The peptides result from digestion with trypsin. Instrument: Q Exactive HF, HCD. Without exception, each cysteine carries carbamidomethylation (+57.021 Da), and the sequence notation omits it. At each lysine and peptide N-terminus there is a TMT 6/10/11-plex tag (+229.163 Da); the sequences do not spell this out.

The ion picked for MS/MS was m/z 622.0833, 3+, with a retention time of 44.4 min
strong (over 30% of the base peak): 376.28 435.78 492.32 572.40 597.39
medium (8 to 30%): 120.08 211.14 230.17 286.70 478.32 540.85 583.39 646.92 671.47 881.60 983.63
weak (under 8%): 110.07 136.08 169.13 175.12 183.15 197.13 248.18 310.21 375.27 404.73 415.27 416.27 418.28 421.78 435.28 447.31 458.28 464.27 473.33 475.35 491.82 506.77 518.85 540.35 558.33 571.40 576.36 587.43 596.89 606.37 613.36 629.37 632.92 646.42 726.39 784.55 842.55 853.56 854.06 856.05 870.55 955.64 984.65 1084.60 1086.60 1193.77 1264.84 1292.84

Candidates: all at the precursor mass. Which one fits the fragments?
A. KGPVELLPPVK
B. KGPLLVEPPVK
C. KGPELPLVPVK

Candidate C. Matched fragment ions of the b and y series: 7 for A, 7 for B and 17 for C.

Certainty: very high, 99%
Matched peaks: {"169.13": "int. VP-CO", "183.15": "int. LP-CO", "197.13": "int. VP", "211.14": "int. LP", "230.17": "cleaved tag", "286.70": "y3^2+", "310.21": "int. PLV", "376.28": "y1", "435.78": "b4^2+", "475.35": "y2", "492.32": "b5^2+", "540.85": "b6^2+", "572.40": "y3", "587.43": "b1", "597.39": "b7^2+", "646.92": "b8^2+", "671.47": "y4", "784.55": "y5", "842.55": "a4", "870.55": "b4", "881.60": "y6", "955.64": "a5", "983.63": "b5", "1193.77": "b7", "1264.84": "a8", "1292.84": "b8"}